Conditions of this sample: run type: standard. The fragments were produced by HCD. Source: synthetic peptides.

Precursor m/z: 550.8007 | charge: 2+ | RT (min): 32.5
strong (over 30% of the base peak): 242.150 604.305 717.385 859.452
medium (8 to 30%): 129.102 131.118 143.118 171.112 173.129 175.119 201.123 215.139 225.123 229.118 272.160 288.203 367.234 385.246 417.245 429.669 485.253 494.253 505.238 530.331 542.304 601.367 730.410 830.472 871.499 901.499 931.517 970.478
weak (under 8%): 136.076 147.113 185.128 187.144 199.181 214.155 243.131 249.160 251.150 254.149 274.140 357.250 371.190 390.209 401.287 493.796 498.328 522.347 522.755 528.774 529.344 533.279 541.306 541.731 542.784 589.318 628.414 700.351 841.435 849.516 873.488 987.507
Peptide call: LQEEALELR
Posterior probability: 99%
Modifications: none | Mass error: -0.4 ppm | Share of listed intensity explained: 37% | Backbone bonds with an ion: 8 of 8
Matched peaks:
y1: 175.119
a2: 214.155
b2-NH3: 225.123
b2: 242.150
y2: 288.203
b3: 371.190
y3: 417.245
y8-H2O++: 485.253
y8++: 494.253
y4: 530.331
y5: 601.367
y6: 730.410
y7-H2O: 841.435
y7: 859.452
y8-NH3: 970.478
y8: 987.507
Apparently also in the isolation window: VEDQVQLLR (2+), giving b2 229.118, y3 401.287, y4 529.344, y5 628.414, y7 871.499